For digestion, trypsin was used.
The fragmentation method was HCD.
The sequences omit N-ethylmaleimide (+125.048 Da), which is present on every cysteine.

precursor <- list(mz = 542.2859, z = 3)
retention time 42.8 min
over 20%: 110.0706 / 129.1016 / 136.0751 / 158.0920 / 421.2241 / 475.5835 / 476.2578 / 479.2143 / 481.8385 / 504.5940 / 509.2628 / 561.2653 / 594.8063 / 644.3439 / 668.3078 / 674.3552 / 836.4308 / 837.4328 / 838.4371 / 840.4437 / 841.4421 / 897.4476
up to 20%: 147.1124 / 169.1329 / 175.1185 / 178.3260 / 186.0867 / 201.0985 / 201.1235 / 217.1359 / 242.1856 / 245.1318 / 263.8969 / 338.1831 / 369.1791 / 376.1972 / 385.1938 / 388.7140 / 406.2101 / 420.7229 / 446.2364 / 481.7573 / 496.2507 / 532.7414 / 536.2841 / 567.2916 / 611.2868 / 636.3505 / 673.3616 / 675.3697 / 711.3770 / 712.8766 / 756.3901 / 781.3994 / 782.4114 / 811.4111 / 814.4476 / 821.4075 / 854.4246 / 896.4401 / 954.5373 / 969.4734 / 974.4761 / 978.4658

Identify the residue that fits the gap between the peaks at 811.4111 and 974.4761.
The spacing comes out at 163.0650. That corresponds to tyrosine (Y), residue mass 163.0633.

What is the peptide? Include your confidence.
LSHVTLYHIDSSPR - near certain, 99%

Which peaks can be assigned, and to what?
{"110.0706": "imm H", "136.0751": "imm Y", "158.0920": "y(1)-NH3", "175.1185": "y(1)", "201.1235": "b(2)", "338.1831": "b(3)", "406.2101": "y(7)++", "446.2364": "y(4)", "475.5835": "y(12)+++", "476.2578": "b(8)++", "504.5940": "y(13)+++", "536.2841": "parent-H2O+++", "561.2653": "y(5)", "594.8063": "y(10)++", "644.3439": "y(11)++", "674.3552": "y(6)", "712.8766": "y(12)++", "756.3901": "y(13)++", "811.4111": "y(7)", "814.4476": "b(7)", "974.4761": "y(8)"}